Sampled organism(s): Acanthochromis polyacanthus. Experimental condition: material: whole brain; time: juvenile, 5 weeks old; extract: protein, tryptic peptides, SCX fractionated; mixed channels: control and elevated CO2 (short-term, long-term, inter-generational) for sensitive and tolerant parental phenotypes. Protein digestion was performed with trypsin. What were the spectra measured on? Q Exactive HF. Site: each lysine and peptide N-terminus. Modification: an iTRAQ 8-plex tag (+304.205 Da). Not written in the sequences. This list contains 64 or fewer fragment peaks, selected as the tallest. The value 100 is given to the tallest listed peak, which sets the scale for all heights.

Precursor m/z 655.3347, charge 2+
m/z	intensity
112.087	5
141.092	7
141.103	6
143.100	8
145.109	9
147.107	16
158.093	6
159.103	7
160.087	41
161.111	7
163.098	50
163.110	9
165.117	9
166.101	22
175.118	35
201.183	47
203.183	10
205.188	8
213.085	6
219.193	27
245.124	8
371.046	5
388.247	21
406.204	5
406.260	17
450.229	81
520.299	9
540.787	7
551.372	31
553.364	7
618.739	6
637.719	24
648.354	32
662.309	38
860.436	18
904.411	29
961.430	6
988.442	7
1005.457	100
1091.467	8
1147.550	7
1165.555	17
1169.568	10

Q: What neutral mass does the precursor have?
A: 1308.655 Da, calculated as (m/z − 1.00728) × 2.

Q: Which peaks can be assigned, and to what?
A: y4 450.229, y6 662.309, y1 175.118, b3 648.354, y8 904.411, b5 860.436, b1 406.260, b2 520.299, y2-NH3 245.124, y1-NH3 158.093, imm R-NH3 112.087

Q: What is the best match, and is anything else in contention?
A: TNQPDTSSR [secure]

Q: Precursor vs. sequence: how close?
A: The m/z calculates to 655.3361, so the error is -2.1 ppm.

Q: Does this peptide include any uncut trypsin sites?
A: There are none.

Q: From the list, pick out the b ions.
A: b1, b2, b3 and b5.

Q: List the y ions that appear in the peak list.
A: y1, y4, y6 and y8.